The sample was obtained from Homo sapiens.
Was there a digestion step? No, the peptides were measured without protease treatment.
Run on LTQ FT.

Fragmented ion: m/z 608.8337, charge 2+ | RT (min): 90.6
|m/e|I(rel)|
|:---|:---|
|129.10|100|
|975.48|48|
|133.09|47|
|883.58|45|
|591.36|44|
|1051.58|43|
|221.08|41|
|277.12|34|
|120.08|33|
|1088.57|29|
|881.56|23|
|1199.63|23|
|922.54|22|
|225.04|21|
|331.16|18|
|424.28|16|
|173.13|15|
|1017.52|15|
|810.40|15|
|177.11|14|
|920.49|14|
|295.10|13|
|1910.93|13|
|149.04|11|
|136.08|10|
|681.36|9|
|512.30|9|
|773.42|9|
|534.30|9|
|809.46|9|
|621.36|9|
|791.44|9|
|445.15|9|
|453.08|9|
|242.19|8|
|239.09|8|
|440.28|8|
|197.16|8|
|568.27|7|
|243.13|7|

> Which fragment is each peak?
120.08 [imm. F], 136.08 [imm. Y], 242.19 [b2+], 277.12 [y2-H2O+], 534.30 [b4+], 568.27 [internal YEKF], 791.44 [b6-H2O+], 809.46 [b6+], 922.54 [b7+], 975.48 [y7+], 1051.58 [b8+], 1088.57 [y8+]

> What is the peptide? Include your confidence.
KLYEKFLEF
Chance of being right: 99%